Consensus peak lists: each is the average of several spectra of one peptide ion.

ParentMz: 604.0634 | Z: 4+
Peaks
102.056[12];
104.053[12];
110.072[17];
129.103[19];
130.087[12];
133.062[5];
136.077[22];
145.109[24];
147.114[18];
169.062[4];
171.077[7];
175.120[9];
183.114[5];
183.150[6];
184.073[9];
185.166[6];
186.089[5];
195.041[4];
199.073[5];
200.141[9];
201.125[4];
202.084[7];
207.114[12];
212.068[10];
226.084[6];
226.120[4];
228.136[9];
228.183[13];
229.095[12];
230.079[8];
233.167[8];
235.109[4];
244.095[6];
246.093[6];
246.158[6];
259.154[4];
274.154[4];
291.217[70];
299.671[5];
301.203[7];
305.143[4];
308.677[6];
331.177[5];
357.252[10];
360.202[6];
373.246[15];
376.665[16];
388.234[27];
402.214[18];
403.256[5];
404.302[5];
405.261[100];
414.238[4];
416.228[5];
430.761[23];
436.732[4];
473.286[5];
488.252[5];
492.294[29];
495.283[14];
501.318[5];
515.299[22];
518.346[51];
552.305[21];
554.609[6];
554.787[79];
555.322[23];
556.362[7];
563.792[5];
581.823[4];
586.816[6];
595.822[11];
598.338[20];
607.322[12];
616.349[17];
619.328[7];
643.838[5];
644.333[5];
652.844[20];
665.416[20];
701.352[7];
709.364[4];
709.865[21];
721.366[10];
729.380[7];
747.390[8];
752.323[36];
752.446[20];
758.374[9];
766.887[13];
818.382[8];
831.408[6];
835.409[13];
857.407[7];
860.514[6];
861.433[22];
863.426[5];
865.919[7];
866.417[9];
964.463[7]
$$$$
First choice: [iTRAQ4plex]-TNIK[iTRAQ4plex]DENSNNNESFLNK[iTRAQ4plex]
Chance of being right: 0.99
Molecular formula: C93[13C]9H165N28[15N]3O36; Order not shown by the fragments: none
Peak assignments: [(102.056, "Imm-E"), (145.109, "cleaved tag"), (246.158, "b1"), (291.217, "y1"), (360.202, "b2"), (373.246, "b4^2"), (388.234, "y2-NH3"), (405.261, "y2"), (430.761, "b5^2"), (473.286, "b3"), (495.283, "b6^2"), (501.318, "y3-NH3"), (518.346, "y3"), (552.305, "b7^2"), (586.816, "b8-H2O^2"), (595.822, "b8^2"), (643.838, "b9-H2O^2"), (644.333, "b9-NH3^2"), (652.844, "b9^2"), (665.416, "y4"), (701.352, "b10-NH3^2"), (709.865, "b10^2"), (752.446, "y5"), (758.374, "b11-NH3^2"), (766.887, "b11^2"), (831.408, "b12^2"), (860.514, "b5"), (865.919, "b13-H2O^2"), (866.417, "b13-NH3^2")]

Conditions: Species of origin: Plasmodium falciparum. Fragmentation method: HCD.